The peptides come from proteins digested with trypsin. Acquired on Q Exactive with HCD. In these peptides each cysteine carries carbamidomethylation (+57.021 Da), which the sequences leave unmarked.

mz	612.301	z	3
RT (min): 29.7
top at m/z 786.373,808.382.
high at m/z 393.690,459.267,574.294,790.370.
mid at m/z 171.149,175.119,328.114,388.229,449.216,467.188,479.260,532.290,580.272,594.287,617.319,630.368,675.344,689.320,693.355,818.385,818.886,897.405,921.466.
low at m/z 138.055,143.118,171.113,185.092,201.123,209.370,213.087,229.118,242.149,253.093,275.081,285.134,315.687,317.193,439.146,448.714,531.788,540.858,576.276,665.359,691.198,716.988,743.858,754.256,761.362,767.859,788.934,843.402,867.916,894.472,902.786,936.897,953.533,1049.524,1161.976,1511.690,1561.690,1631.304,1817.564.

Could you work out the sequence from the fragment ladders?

Precursor neutral mass is 1833.881 Da (m/z 612.301, charge state 3+).

y series | from C-terminus | start H2O + H+ (19.018):
y1 175.119: +156.101 = R
y3 317.193: +142.074 = tentatively A + A
y4 388.229: +71.036 = A
y5 459.267: +71.038 = A
y6 574.294: +115.027 = D
y7 689.320: +115.026 = D
y8 786.373: +97.053 = P
From the final y ion to the full peptide (MH+): 1048.52 = an unassigned stretch

The b-ion series, read from the N-terminus, with a start of 1.007 (one proton):
b2 229.118: +228.111 = a gap that fits D + L/I, or E + V, or M + P (order open)
b4 479.260: +250.142 = a gap that fits H + L/I (order open)
b5 594.287: +115.027 = D
b6 693.355: +99.068 = V
b7 808.382: +115.027 = D
b8 921.466: +113.084 = L/I
b9 1049.524: +128.058 = Q

The steps fix [228.111 Da][250.142 Da]DVDLQPDDAA[142.074 Da]R, where a mass stands for residues that they leave open. Any L could be I.

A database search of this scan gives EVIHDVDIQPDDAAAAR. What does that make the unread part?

228.111 = EV (calculated 228.111)
250.142 = IH (calculated 250.143)
142.074 = AA (calculated 142.074)
Peptide mass: 1833.886 Da (calculated).

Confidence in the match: 99%
Fragment annotation:
- 175.119: y1
- 185.092: PD-CO internal
- 201.123: a2
- 213.087: PD internal
- 229.118: b2
- 242.149: IQ internal
- 253.093: HD internal
- 317.193: y3
- 328.114: PDD internal
- 388.229: y4
- 393.690: y8(2+)
- 448.714: y9-H2O(2+)
- 459.267: y5
- 467.188: HDVD internal
- 479.260: b4
- 574.294: y6
- 576.276: b5-H2O
- 594.287: b5
- 665.359: a6
- 675.344: b6-H2O
- 689.320: y7
- 693.355: b6
- 786.373: y8
- 790.370: b7-H2O
- 808.382: b7
- 897.405: y9-NH3
- 921.466: b8
- 1049.524: b9